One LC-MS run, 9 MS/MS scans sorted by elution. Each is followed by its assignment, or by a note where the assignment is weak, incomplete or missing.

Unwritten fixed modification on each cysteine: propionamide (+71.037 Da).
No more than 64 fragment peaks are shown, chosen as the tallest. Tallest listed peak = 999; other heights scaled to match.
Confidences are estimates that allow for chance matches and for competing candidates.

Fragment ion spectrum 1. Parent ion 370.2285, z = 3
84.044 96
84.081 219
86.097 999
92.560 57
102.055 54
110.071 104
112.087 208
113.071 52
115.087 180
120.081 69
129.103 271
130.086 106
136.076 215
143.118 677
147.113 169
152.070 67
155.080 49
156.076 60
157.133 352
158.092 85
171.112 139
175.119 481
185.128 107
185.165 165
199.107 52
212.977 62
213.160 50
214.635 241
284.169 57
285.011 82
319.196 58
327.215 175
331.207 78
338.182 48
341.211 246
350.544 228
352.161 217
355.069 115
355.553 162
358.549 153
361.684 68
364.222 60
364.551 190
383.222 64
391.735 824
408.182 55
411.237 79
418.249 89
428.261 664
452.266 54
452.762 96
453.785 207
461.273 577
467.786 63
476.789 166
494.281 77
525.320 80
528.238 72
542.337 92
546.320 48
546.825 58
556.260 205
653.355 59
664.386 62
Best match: GLRPTRPGVR
Match probability: 0.99
Formula: C47H85N19O12
Theoretical neutral mass: 1107.6625 Da
Taxon: Bos taurus
Peak labels: 175.119 (y1 +R), 331.207 (y3 +GV), 428.261 (y4 +P), 214.635 (y4 2+), 391.735 (y7 2+ +PTR), 171.112 (b2 +GL), 327.215 (b3 +R), 525.320 (b5 +PT), 341.211 (b6 2+ +R), 418.249 (b8 2+ +PG), 467.786 (b9 2+ +V), 158.092 (y1-NH3), 411.237 (y4-NH3), 284.169 (y5-NH3 2+), 383.222 (y7-NH3 2+), 461.273 (y8-NH3 2+), 664.386 (b6-NH3), 143.118 (a2), 364.222 (precursor-H2O 3+), 364.551 (precursor-NH3 3+), 155.080 (int(PG)), 199.107 (int(PT)), 86.097 (imm(L/I)), 112.087 (imm(R-NH3))

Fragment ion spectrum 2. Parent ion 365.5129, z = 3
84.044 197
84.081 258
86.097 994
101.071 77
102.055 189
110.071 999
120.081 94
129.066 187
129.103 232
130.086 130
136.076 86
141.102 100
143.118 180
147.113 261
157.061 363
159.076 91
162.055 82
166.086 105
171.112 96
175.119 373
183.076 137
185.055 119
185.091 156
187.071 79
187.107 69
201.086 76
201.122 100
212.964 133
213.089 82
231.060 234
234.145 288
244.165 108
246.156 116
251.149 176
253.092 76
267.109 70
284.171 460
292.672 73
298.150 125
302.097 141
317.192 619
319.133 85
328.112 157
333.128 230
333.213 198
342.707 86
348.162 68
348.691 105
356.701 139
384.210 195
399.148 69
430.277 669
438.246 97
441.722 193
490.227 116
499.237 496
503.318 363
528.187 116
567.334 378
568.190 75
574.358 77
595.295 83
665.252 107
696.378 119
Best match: PDDAEHLAAR
Match probability: 0.99
Formula: C45H71N15O17
Theoretical neutral mass: 1093.5152 Da
Taxon: Bos taurus
Peak labels: 175.119 (y1 +R), 246.156 (y2 +A), 317.192 (y3 +A), 430.277 (y4 +L), 567.334 (y5 +H), 284.171 (y5 2+), 696.378 (y6 +E), 348.691 (y6 2+), 384.210 (y7 2+ +A), 441.722 (y8 2+ +D), 499.237 (y9 2+ +D), 213.089 (b2 +PD), 328.112 (b3 +D), 399.148 (b4 +A), 528.187 (b5 +E), 665.252 (b6 +H), 333.128 (b6 2+), 490.227 (y9-H2O 2+), 185.091 (a2), 159.076 (int(DA-CO)), 183.076 (int(AE-H2O)), 187.071 (int(DA)), 201.086 (int(AE)), 231.060 (int(DD)), 251.149 (int(HL)), 267.109 (int(EH)), 302.097 (int(DDA)), 84.044 (imm(E-H2O)), 86.097 (imm(L/I)), 102.055 (imm(E)), 110.071 (imm(H))

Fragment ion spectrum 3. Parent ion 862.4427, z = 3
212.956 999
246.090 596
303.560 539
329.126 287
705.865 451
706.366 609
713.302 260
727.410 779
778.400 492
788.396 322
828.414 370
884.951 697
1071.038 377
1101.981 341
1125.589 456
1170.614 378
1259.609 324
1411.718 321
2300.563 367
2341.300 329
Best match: NMTVEQLLTGSPTSPTAEPEKPTR at M+1
Match probability: 0.85
Formula: C109H182N30O40S
Theoretical neutral mass: 2583.2850 Da
Taxon: Bos taurus
Peak labels: 727.410 (y6), 1125.589 (y10), 705.865 (y13 2+ +PTS), 828.414 (y16 2+ +TGS), 884.951 (y17 2+ +L), 246.090 (b2 +NM), 329.126 (b3-H2O), 706.366 (y13 2+ 13C)

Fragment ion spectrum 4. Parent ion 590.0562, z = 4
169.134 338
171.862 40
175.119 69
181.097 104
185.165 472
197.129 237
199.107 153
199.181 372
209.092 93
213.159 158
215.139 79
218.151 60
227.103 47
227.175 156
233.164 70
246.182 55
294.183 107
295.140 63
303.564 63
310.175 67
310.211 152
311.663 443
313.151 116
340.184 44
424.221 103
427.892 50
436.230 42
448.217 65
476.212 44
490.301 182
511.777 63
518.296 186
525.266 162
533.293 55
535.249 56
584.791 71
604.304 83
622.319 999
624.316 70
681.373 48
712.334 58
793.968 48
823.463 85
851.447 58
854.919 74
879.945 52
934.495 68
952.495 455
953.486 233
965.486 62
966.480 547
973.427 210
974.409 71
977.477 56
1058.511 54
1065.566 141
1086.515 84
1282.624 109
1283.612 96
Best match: EPIPVLPTVHYNM[Oxidation]GGIPTNYK at M+1
Match probability: 0.85
Formula: C108H166N26O31S
Theoretical neutral mass: 2355.1933 Da
Taxon: Bos taurus
Peak labels: 310.175 (y2 +YK), 424.221 (y3 +N), 525.266 (y4 +T), 622.319 (y5 +P), 311.663 (y5 2+), 1065.566 (y19 2+), 227.103 (b2 +EP), 340.184 (b3 +I), 604.304 (y5-H2O), 209.092 (b2-H2O), 518.296 (b5-H2O), 199.107 (a2), 295.140 (int(PTN-H2O)), 310.211 (int(IPV)), 313.151 (int(PTN)), 476.212 (int(PTNY))

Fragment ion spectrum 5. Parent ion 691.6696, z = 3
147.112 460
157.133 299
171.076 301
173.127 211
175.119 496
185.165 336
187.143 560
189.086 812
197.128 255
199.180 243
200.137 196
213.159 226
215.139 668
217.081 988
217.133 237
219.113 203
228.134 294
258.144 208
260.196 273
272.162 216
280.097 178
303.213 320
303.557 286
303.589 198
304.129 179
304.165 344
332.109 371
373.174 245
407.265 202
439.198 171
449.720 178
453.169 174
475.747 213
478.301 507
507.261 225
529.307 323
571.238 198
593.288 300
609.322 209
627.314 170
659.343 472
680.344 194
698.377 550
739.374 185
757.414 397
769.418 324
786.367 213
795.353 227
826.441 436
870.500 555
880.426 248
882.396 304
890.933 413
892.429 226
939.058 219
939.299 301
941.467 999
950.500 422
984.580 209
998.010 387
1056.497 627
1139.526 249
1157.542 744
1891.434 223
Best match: SEDSLGLTITDN[Deamidated]GAGYAFIK
Match probability: 0.99
Formula: C91H141N21O34
Theoretical neutral mass: 2071.9950 Da
Taxon: Bos taurus
Peak labels: 147.112 (y1 +K), 260.196 (y2 +I), 407.265 (y3 +F), 478.301 (y4 +A), 698.377 (y6 +GY), 769.418 (y7 +A), 826.441 (y8 +G), 941.467 (y9 +N[Deamidated]), 1056.497 (y10 +D), 1157.542 (y11 +T), 217.081 (b2 +SE), 332.109 (b3 +D), 1139.526 (y11-H2O), 571.238 (b6-H2O), 189.086 (a2), 258.144 (int(SLG)), 439.198 (int(GYAF))

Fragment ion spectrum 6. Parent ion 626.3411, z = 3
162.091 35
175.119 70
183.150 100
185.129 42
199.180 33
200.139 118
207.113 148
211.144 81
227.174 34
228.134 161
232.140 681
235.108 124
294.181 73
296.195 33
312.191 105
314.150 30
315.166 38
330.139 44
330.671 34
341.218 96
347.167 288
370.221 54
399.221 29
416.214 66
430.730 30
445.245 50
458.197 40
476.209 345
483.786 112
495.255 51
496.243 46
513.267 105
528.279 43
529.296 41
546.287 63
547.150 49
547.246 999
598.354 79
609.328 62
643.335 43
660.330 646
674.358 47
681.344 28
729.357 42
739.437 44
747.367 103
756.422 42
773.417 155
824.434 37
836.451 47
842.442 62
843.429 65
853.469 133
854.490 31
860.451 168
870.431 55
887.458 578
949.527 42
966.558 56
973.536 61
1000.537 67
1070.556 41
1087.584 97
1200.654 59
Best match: STSRLDSLSVTLSPSLGR at M+1
Match probability: 0.65
Peak labels: 175.119 (y1 +R), 232.140 (y2 +G), 660.330 (b6), 330.671 (b6 2+), 747.367 (b7 +S), 860.451 (b8 +L), 430.730 (b8 2+), 674.358 (b13 2+), 528.279 (b5-NH3), 729.357 (b7-H2O), 842.442 (b8-H2O), 843.429 (b8-NH3)

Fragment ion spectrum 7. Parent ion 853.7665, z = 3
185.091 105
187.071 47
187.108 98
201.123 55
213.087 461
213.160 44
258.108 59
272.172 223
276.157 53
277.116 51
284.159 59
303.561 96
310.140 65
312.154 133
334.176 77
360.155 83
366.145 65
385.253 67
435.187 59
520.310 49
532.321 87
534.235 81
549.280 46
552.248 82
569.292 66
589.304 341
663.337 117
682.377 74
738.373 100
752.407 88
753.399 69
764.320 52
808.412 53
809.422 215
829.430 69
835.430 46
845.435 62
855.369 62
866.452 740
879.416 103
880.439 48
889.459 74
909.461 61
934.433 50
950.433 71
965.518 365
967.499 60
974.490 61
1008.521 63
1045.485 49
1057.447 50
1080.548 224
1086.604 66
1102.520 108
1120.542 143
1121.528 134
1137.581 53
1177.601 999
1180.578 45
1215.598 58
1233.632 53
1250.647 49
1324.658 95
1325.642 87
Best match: SVFAM[Oxidation]PETAIGLFPDVGGGYFLPR at M+2
Match probability: 0.99
Formula: C120H177N27O33S
Theoretical neutral mass: 2556.2723 Da
Taxon: Bos taurus
Peak labels: 272.172 (y2 +PR), 385.253 (y3 +L), 532.321 (y4 +F), 752.407 (y6 +GY), 809.422 (y7 +G), 866.452 (y8 +G), 965.518 (y9 +V), 1080.548 (y10 +D), 1177.601 (y11 +P), 589.304 (y11 2+), 1324.658 (y12 +F), 187.108 (b2 +SV), 334.176 (b3 +F), 552.248 (b5 +AM[Oxidation]), 950.433 (b9), 1120.542 (b11 +IG), 534.235 (b5-H2O), 1102.520 (b11-H2O), 1215.598 (b12-H2O), 185.091 (int(PD-CO)), 213.087 (int(PD)), 312.154 (int(PDV)), 360.155 (int(FPD)), 366.145 (int(FAM[Oxidation])), 569.292 (int(PETAIG))

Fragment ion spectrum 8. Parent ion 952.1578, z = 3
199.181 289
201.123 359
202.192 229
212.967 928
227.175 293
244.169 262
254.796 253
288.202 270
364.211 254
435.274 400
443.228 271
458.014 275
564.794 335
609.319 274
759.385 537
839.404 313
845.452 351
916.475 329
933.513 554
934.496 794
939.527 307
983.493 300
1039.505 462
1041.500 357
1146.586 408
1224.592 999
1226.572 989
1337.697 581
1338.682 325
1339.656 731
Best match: KQDATSTITSIASNVIGQSLAW[Dioxidation]DFIR
Match probability: 0.40
Peak labels: 288.202 (y2 +IR), 435.274 (y3 +F), 839.404 (y6 +AW[Dioxidation]D), 1039.505 (y8 +SL), 1224.592 (y10 +GQ), 1337.697 (y11 +I), 443.228 (b4), 845.452 (b8), 1146.586 (b11 +TSI), 609.319 (b12 2+ +A), 759.385 (b15 2+ +SNV), 934.496 (y7-H2O), 564.794 (b11-H2O 2+), 201.123 (int(SI))

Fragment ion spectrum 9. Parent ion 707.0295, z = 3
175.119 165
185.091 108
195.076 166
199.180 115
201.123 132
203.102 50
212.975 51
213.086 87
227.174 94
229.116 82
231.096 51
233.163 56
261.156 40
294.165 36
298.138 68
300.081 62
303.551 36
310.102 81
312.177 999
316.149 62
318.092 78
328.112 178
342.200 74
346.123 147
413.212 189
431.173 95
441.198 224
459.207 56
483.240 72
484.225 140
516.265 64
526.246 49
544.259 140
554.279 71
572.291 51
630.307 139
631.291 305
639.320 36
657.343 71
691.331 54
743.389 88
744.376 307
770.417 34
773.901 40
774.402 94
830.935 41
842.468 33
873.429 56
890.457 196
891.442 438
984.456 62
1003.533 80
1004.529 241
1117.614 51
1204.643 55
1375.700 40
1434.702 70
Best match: ETDLLLDDSLLFLFGN[Deamidated]HR
Match probability: 0.99
Formula: C96H147N23O31
Theoretical neutral mass: 2118.0633 Da
Taxon: Bos taurus
Peak labels: 175.119 (y1 +R), 312.177 (y2 +H), 484.225 (y4 +GN[Deamidated]), 631.291 (y5 +F), 316.149 (y5 2+), 744.376 (y6 +L), 891.442 (y7 +F), 1004.529 (y8 +L), 1117.614 (y9 +L), 1204.643 (y10 +S), 1434.702 (y12 +DD), 830.935 (y14 2+ +LL), 231.096 (b2 +ET), 346.123 (b3 +D), 459.207 (b4 +L), 572.291 (b5 +L), 1375.700 (b12), 294.165 (y2-H2O), 213.086 (b2-H2O), 328.112 (b3-H2O), 441.198 (b4-H2O), 554.279 (b5-H2O), 984.456 (b9-H2O), 203.102 (a2), 199.180 (int(LL-CO)), 201.123 (int(SL)), 227.174 (int(LL)), 229.116 (int(DL)), 300.081 (int(DDS-H2O)), 318.092 (int(DDS)), 342.200 (int(DLL)), 431.173 (int(LDDS))

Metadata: The sample originates from Bos taurus. Recorded for this sample: strain: German Holstein; material: kidney cortex and medulla; medium: total mixed ration, 15% crude protein. The proteins were cleaved with trypsin. Analysis was carried out on Q Exactive HF.